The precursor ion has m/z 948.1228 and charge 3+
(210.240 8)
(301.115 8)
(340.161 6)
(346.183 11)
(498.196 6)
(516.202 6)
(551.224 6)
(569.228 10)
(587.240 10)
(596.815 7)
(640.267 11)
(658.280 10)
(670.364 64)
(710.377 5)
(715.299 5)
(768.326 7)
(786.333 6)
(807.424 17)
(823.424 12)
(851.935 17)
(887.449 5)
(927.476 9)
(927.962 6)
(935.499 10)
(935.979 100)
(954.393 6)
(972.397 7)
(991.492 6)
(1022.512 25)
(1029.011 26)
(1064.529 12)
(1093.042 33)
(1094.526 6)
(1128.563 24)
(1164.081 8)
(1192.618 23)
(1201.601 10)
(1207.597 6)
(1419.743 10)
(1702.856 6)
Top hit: GAAGGDSAAGAGEPAGPEGGIGISGAHPQVGNR [99%]
Molecular formula: C116H184N40O44; Calculated monoisotopic mass: 2841.3390 Da; Precursor error: +2.7 ppm; Intensity explained: 91%; From protein: Uncharacterized protein (TGGT1_313270, S7USI3); Position in protein: 1576-1608; Organism: Toxoplasma gondii; Observed mass: 2841.347 Da
Identified fragments: internal-AGGD at 301.115, y3 at 346.183, b7-H2O at 498.196, b7 at 516.202, b8-H2O at 569.228, b8 at 587.240, y12++ at 596.815, b9-H2O at 640.267, b9 at 658.280, y6 at 670.364, y15++ at 710.377, b10 at 715.299, b11-H2O at 768.326, b11 at 786.333, y7 at 807.424, y17++ at 823.424, y18++ at 851.935, y19++ at 887.449, y20-NH3++ at 927.476, y20++ at 935.979, b13-H2O at 954.393, b13 at 972.397, y21-H2O++ at 991.492, y10 at 1022.512, y22++ at 1029.011, y23++ at 1064.529, y24++ at 1093.042, y25++ at 1128.563, y26++ at 1164.081, y12 at 1192.618, y27++ at 1207.597, y15 at 1419.743, y18 at 1702.856

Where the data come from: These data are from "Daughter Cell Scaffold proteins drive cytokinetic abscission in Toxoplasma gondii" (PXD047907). Material from Toxoplasma gondii GT1 was analysed. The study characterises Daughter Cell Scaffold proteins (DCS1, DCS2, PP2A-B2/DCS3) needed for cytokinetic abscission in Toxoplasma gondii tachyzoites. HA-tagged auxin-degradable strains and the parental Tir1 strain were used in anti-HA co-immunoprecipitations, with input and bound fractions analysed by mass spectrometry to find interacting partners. Experimental condition: material: tachyzoites. Protease used: trypsin. Acquisition instrument: Q Exactive.